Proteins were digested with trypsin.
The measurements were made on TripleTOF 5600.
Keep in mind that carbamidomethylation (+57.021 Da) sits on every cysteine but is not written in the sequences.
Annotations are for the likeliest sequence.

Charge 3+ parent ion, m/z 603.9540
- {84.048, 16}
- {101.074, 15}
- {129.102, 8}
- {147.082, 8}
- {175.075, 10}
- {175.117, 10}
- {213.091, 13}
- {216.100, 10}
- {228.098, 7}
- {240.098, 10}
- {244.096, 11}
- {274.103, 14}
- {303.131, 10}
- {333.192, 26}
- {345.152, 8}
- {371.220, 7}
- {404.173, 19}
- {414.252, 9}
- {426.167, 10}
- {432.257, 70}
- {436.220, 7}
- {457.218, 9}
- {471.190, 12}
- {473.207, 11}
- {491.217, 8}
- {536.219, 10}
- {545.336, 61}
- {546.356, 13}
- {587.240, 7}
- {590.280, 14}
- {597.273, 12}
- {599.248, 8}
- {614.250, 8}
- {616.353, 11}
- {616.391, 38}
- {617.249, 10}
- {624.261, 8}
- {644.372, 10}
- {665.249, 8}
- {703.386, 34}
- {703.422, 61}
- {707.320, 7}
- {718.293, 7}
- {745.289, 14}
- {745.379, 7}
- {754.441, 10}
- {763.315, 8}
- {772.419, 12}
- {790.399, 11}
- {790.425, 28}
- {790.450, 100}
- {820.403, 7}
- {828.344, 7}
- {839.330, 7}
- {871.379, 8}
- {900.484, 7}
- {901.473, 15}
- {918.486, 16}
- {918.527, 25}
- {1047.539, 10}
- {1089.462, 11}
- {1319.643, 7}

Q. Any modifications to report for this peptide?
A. No reportable modification.

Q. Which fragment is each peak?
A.
mz,ion
175.117,y1 +R
333.192,y3 +SA
432.257,y4 +V
545.336,y5 +I
703.422,y7 +SA
790.450,y8 +S
918.486,y9 +Q
1047.539,y10 +E
1319.643,y13 +GTN
175.075,b2 +SS
303.131,b3 +Q
404.173,b4 +T
491.217,b5 +S
763.315,b8 +GTN
414.252,y4-H2O
772.419,y8-H2O
900.484,y9-H2O
901.473,y9-NH3
745.379,y15-H2O++
473.207,b5-H2O
1089.462,b11-H2O

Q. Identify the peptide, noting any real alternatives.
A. SSQTSGTNEQSSAIVSAR (very strong, 99%)